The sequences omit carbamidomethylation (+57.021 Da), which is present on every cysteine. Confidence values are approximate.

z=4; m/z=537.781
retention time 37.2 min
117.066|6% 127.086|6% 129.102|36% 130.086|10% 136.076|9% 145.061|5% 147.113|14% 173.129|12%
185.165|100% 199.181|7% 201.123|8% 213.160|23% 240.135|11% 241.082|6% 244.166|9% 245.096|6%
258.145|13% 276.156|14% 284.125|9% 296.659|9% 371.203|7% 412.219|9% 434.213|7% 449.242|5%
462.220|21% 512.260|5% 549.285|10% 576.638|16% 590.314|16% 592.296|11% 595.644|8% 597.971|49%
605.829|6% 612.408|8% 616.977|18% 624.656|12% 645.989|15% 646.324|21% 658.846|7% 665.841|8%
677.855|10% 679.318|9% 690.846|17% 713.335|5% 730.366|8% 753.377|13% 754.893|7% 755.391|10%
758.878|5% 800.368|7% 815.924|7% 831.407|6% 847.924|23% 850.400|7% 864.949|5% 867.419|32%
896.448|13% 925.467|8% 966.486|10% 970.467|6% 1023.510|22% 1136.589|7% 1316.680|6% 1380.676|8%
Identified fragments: a2 185.165, y16^3+ 597.971, y1-H2O 129.102, y7 867.419, y15^2+ 847.924, b2 213.160, y9 1023.510, y4 462.220, y18^3+ M+1 646.324, y17^3+ 616.977, y12^2+ 690.846, y5 590.314, y18^3+ 645.989, y2 276.156, y1 147.113, y6 753.377, y2-H2O 258.145, y16^2+ 896.448, internal-IS-CO 173.129, y1-NH3 130.086, y13^2+ M+1 755.391, y8 966.486, internal-PGE 284.125, Imm-Y 136.076, internal-PGEK 412.219, y12 1380.676, internal-IS 201.123, y7^2+ 434.213, y12-CH4SO^2+ 658.846, y7-NH3 850.400, y15-CH4SO^2+ 815.924, y13^2+ 754.893, y10 1136.589, internal-PM[Oxidation] 245.096, y12-CH4SO 1316.680, internal-SG-CO 117.066, y9^2+ 512.260, internal-SG 145.061
Proposed peptide: VISGPGEKPM[Oxidation]IGVNYKGEEK
Estimated probability: 99%
Lower-ranked matches: none found
Molecular formula: C94H154N24O31S; Matched intensity: 75%; Backbone bonds with an ion: 15 of 19; Organism: Pisum sativum; Neutral mass: 2147.095 Da

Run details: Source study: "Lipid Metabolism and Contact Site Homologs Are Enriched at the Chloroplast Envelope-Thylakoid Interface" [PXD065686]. The sample analysed here came from Lathyrus oleraceus. Sample conditions: material: chloroplast membrane fraction; extract: sucrose gradient membrane fraction, in-gel tryptic digest. Digestion of the proteins employed trypsin. Instrument for these spectra: Orbitrap Eclipse.